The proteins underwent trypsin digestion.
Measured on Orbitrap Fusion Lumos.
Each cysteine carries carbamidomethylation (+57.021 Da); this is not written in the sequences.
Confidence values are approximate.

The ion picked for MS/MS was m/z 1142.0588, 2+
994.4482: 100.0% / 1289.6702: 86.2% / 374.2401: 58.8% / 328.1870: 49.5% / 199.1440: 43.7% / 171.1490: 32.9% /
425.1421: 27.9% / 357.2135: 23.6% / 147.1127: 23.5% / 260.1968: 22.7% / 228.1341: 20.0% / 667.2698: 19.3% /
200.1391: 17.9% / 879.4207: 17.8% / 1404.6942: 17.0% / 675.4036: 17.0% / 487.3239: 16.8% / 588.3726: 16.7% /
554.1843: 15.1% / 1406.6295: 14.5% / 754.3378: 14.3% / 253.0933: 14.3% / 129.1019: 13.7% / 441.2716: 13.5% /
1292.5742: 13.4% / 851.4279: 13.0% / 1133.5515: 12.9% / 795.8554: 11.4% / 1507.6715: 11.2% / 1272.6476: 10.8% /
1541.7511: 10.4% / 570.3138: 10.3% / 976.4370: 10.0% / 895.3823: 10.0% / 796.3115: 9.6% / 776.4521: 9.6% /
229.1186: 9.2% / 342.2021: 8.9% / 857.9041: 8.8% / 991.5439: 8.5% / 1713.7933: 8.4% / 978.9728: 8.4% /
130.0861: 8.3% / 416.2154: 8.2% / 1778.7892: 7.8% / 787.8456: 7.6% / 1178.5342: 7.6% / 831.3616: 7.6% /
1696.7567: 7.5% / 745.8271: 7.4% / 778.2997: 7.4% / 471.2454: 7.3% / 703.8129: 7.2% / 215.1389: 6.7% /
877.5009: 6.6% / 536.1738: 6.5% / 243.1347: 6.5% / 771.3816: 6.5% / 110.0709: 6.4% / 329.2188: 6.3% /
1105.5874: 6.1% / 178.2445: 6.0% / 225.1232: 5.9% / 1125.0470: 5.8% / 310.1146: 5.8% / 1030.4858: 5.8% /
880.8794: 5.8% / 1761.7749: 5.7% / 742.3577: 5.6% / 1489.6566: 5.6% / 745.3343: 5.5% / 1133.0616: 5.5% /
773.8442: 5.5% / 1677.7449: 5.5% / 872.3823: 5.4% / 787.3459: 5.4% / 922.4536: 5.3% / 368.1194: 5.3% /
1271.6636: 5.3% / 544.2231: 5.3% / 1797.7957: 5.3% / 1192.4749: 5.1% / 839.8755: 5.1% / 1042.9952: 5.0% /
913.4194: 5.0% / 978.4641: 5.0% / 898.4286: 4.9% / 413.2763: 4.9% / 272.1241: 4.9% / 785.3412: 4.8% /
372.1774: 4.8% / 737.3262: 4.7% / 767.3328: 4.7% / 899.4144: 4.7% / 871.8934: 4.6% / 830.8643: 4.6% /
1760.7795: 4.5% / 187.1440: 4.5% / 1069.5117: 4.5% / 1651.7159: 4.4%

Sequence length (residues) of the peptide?
Residues: 21.

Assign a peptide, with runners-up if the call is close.
VVELEGDHDPSNNTTSTINIK [near certain]

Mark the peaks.
imm(H)	110.0709
y1-H2O	129.1019
y1-NH3	130.0861
y1	147.1127
a2	171.1490
int TI-CO	187.1440
b2	199.1440
int IN-CO	200.1391
int TI	215.1389
int EL-H2O	225.1232
int IN	228.1341
int VE	229.1186
int EL	243.1347
int DH	253.0933
y2	260.1968
int GDH	310.1146
b3	328.1870
int VEL	342.2021
y3-NH3	357.2135
int DHD	368.1194
int ELE	372.1774
y3	374.2401
a4	413.2763
int STIN	416.2154
int GDHD	425.1421
b4	441.2716
int VELE	471.2454
y4	487.3239
b5	570.3138
y5	588.3726
y6	675.4036
b13^2	703.8129
b7	742.3577
b14-H2O^2	745.3343
b14-NH3^2	745.8271
b14^2	754.3378
y14^2	771.3816
y7	776.4521
b15-H2O^2	795.8554
a8	851.4279
y8	877.5009
b8	879.4207
y17-NH3^2	913.4194
b9-H2O	976.4370
y18^2	978.4641
y18^2 iso1	978.9728
y9	991.5439
b9	994.4482
y19^2	1042.9952
y10	1105.5874
parent-H2O^2	1133.0616
parent-NH3^2	1133.5515
b11	1178.5342
y12-H2O	1271.6636
y12-NH3	1272.6476
y12	1289.6702
b12	1292.5742
y13	1404.6942
b13	1406.6295
b14-H2O	1489.6566
b14	1507.6715
y14	1541.7511
b16-H2O	1677.7449
y16	1713.7933
b17-H2O	1778.7892

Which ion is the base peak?
The ion b9 accounts for m/z 994.4482: the first 9 residues (VVELEGDHD), charge 1+.

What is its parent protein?
Fibronectin type-III domain-containing protein (CTM59_11460, A0A2M8TIS7), residues 799 to 819; it is shared, with other genes numbering 7.

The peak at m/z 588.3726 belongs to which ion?
The ion observed at m/z 588.3726 is y5. It represents the last 5 residues (TINIK), charge 1+.